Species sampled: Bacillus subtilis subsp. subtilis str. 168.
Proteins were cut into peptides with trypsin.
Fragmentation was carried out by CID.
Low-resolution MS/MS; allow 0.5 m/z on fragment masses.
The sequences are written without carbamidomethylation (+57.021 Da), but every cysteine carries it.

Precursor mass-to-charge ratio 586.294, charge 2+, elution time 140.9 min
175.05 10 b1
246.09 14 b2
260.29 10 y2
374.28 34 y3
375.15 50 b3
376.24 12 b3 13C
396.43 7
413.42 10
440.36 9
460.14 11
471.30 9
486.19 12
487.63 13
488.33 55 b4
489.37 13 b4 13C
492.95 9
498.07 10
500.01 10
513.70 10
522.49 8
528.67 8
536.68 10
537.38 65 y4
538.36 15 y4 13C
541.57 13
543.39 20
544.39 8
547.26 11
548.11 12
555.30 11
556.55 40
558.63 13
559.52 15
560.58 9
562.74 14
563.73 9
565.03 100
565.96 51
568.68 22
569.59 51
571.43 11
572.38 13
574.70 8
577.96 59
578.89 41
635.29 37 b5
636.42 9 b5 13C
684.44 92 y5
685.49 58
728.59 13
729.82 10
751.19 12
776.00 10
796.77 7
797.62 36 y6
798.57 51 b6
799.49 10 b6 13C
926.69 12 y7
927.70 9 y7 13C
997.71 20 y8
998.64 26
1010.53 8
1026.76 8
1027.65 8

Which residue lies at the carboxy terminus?
K = lysine.

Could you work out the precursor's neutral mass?
It is 1170.573 Da, since (m/z − 1.00728) × 2 gives that value.

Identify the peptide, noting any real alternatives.
- [+43.0058]-MAEIFYNLK (fairly high, 90%)

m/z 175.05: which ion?
m/z 175.05 is labelled b1, which refers to the first residue (M), charge 1+.

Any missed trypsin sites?
No, none.